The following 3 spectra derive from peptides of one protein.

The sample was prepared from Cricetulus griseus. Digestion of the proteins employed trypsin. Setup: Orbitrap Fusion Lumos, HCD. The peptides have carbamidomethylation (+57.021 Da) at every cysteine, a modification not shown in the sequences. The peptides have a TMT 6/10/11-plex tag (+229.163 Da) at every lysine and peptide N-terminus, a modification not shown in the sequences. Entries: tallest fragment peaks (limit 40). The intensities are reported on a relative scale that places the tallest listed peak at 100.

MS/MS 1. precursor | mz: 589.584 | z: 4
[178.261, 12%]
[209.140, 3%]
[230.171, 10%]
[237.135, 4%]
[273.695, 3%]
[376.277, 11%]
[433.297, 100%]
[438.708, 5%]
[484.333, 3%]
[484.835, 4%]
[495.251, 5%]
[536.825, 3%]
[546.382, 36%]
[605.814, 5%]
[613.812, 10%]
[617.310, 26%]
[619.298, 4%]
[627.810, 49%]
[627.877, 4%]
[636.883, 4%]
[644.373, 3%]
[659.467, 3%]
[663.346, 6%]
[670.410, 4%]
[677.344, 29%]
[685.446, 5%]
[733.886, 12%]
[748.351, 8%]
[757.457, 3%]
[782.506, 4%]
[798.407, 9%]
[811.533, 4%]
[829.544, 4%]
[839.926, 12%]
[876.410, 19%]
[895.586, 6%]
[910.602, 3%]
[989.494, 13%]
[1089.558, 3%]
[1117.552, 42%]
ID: GTNDMQLQHVIETLIGK
Confidence: confident
Ions assigned:
[178.261, 12%] unassigned
[209.140, 3%] int HV-CO
[230.171, 10%] tag ion
[237.135, 4%] int HV
[273.695, 3%] y3++
[376.277, 11%] y1
[433.297, 100%] y2
[438.708, 5%] unassigned
[484.333, 3%] unassigned
[484.835, 4%] unassigned
[495.251, 5%] unassigned
[536.825, 3%] unassigned
[546.382, 36%] y3
[605.814, 5%] unassigned
[613.812, 10%] unassigned
[617.310, 26%] b4
[619.298, 4%] b9-NH3++
[627.810, 49%] b9++
[627.877, 4%] unassigned
[636.883, 4%] unassigned
[644.373, 3%] unassigned
[659.467, 3%] y4
[663.346, 6%] unassigned
[670.410, 4%] unassigned
[677.344, 29%] b10++
[685.446, 5%] unassigned
[733.886, 12%] b11++
[748.351, 8%] b5
[757.457, 3%] unassigned
[782.506, 4%] unassigned
[798.407, 9%] b12++
[811.533, 4%] unassigned
[829.544, 4%] unassigned
[839.926, 12%] b13-H2O++
[876.410, 19%] b6
[895.586, 6%] unassigned
[910.602, 3%] unassigned
[989.494, 13%] b7
[1089.558, 3%] a8
[1117.552, 42%] b8

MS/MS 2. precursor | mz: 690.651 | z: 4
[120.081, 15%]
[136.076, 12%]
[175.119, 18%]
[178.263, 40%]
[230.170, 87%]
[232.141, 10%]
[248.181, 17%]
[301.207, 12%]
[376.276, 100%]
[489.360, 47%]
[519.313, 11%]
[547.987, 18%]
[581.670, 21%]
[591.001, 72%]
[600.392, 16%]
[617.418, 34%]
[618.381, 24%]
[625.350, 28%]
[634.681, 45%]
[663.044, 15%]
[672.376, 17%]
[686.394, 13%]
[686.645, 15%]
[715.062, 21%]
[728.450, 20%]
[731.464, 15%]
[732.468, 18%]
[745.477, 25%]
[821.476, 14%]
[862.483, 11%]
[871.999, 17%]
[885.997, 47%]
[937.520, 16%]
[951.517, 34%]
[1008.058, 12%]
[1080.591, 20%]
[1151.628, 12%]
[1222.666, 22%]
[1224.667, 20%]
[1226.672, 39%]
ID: YEKEKFEEMIQQIK
Confidence: confident
Ions assigned:
[120.081, 15%] imm F
[136.076, 12%] imm Y
[175.119, 18%] unassigned
[178.263, 40%] unassigned
[230.170, 87%] tag ion
[232.141, 10%] unassigned
[248.181, 17%] unassigned
[301.207, 12%] unassigned
[376.276, 100%] y1
[489.360, 47%] y2
[519.313, 11%] unassigned
[547.987, 18%] b7+++
[581.670, 21%] unassigned
[591.001, 72%] b8+++
[600.392, 16%] y3-NH3
[617.418, 34%] y3
[618.381, 24%] unassigned
[625.350, 28%] unassigned
[634.681, 45%] b9+++
[663.044, 15%] unassigned
[672.376, 17%] b10+++
[686.394, 13%] parent-NH3++++
[686.645, 15%] parent-NH3++++ isotope
[715.062, 21%] b11+++
[728.450, 20%] y4-NH3
[731.464, 15%] unassigned
[732.468, 18%] unassigned
[745.477, 25%] y4
[821.476, 14%] b7++
[862.483, 11%] unassigned
[871.999, 17%] unassigned
[885.997, 47%] b8++
[937.520, 16%] unassigned
[951.517, 34%] b9++
[1008.058, 12%] b10++
[1080.591, 20%] unassigned
[1151.628, 12%] unassigned
[1222.666, 22%] unassigned
[1224.667, 20%] unassigned
[1226.672, 39%] unassigned

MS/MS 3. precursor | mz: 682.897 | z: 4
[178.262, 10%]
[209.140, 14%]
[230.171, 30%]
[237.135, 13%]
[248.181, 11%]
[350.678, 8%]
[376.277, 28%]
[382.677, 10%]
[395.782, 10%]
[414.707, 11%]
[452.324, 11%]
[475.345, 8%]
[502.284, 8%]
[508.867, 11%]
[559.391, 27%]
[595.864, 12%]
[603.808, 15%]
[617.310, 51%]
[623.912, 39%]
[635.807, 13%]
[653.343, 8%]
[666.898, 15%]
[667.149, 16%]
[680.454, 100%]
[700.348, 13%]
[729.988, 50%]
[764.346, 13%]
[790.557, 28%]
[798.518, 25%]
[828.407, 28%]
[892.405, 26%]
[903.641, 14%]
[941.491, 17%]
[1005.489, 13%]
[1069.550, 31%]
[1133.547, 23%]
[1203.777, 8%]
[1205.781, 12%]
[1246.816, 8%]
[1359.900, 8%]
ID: GTNDM(ox)QLQHVIETLIGKK
Confidence: confident
Ions assigned:
[178.262, 10%] unassigned
[209.140, 14%] int HV-CO
[230.171, 30%] tag ion
[237.135, 13%] int HV
[248.181, 11%] unassigned
[350.678, 8%] unassigned
[376.277, 28%] y1
[382.677, 10%] unassigned
[395.782, 10%] y3++
[414.707, 11%] unassigned
[452.324, 11%] y4++
[475.345, 8%] unassigned
[502.284, 8%] b3
[508.867, 11%] y5++
[559.391, 27%] y6++
[595.864, 12%] unassigned
[603.808, 15%] unassigned
[617.310, 51%] b4
[623.912, 39%] y7++
[635.807, 13%] b9++
[653.343, 8%] unassigned
[666.898, 15%] parent-CH4SO++++
[667.149, 16%] parent-CH4SO++++ isotope
[680.454, 100%] y8++
[700.348, 13%] b5-CH4SO
[729.988, 50%] y9++
[764.346, 13%] b5
[790.557, 28%] y3
[798.518, 25%] y10++
[828.407, 28%] b6-CH4SO
[892.405, 26%] b6
[903.641, 14%] y4
[941.491, 17%] b7-CH4SO
[1005.489, 13%] b7
[1069.550, 31%] b8-CH4SO
[1133.547, 23%] b8
[1203.777, 8%] unassigned
[1205.781, 12%] unassigned
[1246.816, 8%] y7
[1359.900, 8%] y8

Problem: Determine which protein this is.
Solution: T-complex protein 1 subunit epsilon (Cct5, G3H7K5).

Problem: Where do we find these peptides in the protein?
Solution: YEKEKFEEMIQQIK (280-293), GTNDMQLQHVIETLIGK (497-513), GTNDMQLQHVIETLIGKK (497-514).

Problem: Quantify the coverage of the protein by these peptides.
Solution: Out of 541 residues, 32; that is 6%.